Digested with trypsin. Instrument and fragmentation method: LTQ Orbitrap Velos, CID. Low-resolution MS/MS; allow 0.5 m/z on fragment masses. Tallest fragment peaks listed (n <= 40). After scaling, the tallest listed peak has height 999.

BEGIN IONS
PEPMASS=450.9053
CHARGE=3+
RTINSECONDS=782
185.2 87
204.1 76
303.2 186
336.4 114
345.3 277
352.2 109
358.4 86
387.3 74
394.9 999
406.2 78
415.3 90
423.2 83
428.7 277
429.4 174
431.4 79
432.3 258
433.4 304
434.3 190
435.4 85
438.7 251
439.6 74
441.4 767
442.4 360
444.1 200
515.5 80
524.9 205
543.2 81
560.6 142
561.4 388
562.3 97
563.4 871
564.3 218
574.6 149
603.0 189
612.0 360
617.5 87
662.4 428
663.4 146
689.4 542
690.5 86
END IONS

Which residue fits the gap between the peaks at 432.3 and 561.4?
For a gap of 129.1, the match is glutamate (E), with residue mass 129.0.

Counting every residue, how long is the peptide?
Length: 11 residues.

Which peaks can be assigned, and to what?
y2 +GK	204.1
y4 +EV	432.3
y5 +E	561.4
y6 +K	689.4
y6^2	345.3
y7^2 +V	394.9
b4	563.4
b5 +V	662.4
b8^2 +KEE	524.9
b9^2 +V	574.6
b10^2 +G	603.0
y4-17	415.3
y6-18^2	336.4
a3	406.2
y3 or b2-17	303.2
y5 13C	562.3
b4 13C	564.3
b5 13C	663.4
y6 13C	690.5

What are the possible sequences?
  RYNEVKEEVGK [almost certain]

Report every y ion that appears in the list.
y2, y4, y5, y6 and y7.

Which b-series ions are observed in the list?
b4, b5, b8, b9 and b10.

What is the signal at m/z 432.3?
At m/z 432.3 the ion is y4, which denotes the last 4 residues (EVGK), charge 1+.

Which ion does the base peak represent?
The signal at m/z 394.9 corresponds to y7^2, namely the last 7 residues (VKEEVGK), charge 2+.